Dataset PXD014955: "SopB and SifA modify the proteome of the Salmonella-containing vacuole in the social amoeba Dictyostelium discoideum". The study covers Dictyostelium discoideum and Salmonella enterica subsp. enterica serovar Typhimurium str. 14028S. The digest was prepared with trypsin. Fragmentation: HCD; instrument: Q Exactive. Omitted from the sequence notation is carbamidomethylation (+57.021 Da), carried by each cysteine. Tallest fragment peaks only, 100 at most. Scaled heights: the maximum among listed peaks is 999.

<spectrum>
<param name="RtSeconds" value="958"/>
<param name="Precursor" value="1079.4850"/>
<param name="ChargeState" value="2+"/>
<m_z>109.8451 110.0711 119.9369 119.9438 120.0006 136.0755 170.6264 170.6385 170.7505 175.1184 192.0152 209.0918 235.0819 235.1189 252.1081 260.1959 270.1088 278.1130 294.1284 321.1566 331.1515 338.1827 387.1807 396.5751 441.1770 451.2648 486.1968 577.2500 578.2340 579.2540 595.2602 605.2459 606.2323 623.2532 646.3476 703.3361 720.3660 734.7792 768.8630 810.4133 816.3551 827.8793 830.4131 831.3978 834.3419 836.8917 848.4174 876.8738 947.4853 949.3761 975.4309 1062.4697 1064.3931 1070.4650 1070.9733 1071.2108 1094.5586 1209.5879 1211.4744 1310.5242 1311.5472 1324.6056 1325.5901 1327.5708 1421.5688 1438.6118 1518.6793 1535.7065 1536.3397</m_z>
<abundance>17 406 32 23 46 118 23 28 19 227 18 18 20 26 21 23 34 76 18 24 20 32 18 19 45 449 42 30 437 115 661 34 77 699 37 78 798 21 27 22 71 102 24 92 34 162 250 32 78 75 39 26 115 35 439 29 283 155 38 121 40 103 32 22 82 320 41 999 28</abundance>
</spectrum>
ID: (pyro)-QPYNHPNDDFVQPGDLYR - very high
Precursor error: +0.1 ppm
Share of listed intensity explained: 86%
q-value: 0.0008
Neutral mass: 2156.955 Da
Peak labels:
m/z 175.1184: y(1)
m/z 338.1827: y(2)
m/z 451.2648: y(3)
m/z 720.3660: y(6)
m/z 848.4174: y(7)
m/z 947.4853: y(8)
m/z 1094.5586: y(9)
m/z 1209.5879: y(10)
m/z 1324.6056: y(11)
m/z 1535.7065: y(13)
m/z 836.8917: y(14)^2
m/z 975.4309: y(16)^2
m/z 209.0918: b(2)
m/z 486.1968: b(4)
m/z 623.2532: b(5)
m/z 834.3419: b(7)
m/z 949.3761: b(8)
m/z 1064.3931: b(9)
m/z 1211.4744: b(10)
m/z 606.2323: b(10)^2
m/z 1310.5242: b(11)
m/z 1438.6118: b(12)
m/z 321.1566: y(2)-17
m/z 703.3361: y(6)-17
m/z 830.4131: y(7)-18
m/z 831.3978: y(7)-17
m/z 1518.6793: y(13)-17
m/z 827.8793: y(14)-18^2
m/z 605.2459: b(5)-18
m/z 816.3551: b(7)-18
m/z 1421.5688: b(12)-17
m/z 595.2602: a(5)
m/z 1070.4650: precursor-18^2
m/z 1070.9733: precursor-17^2
m/z 235.1189: int(HP)
m/z 252.1081: int(NH)
m/z 270.1088: int(PGD)
m/z 278.1130: int(YN)
m/z 110.0711: Imm-H
m/z 136.0755: Imm-Y